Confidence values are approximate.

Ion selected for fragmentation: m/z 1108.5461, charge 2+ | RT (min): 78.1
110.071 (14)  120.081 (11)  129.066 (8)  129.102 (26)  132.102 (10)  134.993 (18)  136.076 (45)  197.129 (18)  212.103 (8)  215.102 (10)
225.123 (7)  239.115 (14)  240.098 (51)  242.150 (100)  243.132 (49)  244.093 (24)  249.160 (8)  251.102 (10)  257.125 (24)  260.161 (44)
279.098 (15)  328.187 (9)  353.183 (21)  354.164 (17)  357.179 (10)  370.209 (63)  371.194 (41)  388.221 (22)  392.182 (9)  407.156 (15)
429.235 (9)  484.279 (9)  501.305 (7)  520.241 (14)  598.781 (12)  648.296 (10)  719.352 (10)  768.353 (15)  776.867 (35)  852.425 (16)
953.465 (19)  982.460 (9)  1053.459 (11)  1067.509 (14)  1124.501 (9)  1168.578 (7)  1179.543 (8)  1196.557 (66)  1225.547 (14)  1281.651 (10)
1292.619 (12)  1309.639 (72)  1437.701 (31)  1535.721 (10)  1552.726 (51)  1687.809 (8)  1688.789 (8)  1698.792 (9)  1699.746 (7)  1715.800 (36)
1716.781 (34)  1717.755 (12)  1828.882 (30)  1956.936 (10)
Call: VDITATNHTNEIQDYLQQL
Assignment confidence: 99%
Mods: none
Elemental formula: C95H150N26O35
Precursor error: +0.9 ppm
Cleavages seen: 14 of 18
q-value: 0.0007
Protein: Glutaredoxin-1 (GLRX, P35754)
Observed mass: 2215.078 Da
Fragment annotation:
mz,ion
132.10,y1+ +L
260.16,y2+ +Q
388.22,y3+ +Q
501.31,y4+ +L
215.10,b2+ +VD
328.19,b3+ +I
429.24,b4+ +T
852.43,b8+
953.47,b9+ +T
1067.51,b10+ +N
1196.56,b11+ +E
598.78,b11++
1309.64,b12+ +I
1437.70,b13+ +Q
719.35,b13++
1552.73,b14+ +D
776.87,b14++
1715.80,b15+ +Y
1828.88,b16+ +L
1956.94,b17+ +Q
242.15,y2-H2O+
243.13,y2-NH3+
370.21,y3-H2O+
371.19,y3-NH3+
484.28,y4-NH3+
1292.62,b12-NH3+
768.35,b14-NH3++
1281.65,a12+
239.12,HT internal
244.09,NE internal
251.10,DY-CO internal
257.13,QQ internal
279.10,DY internal
357.18,NEI internal
392.18,DYL internal
407.16,QDY internal
520.24,IQDY internal
110.07,imm H
136.08,imm Y

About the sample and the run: The study's record names Escherichia coli and Homo sapiens. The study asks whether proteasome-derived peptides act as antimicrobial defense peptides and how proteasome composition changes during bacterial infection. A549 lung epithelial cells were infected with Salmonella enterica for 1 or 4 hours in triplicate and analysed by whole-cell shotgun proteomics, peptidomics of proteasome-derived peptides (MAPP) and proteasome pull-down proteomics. Sample details: strain: A549; material: cells. The peptides went into the measurement without being digested by a protease. The fragmentation method was HCD, and the measurements were made on Orbitrap Exploris 480.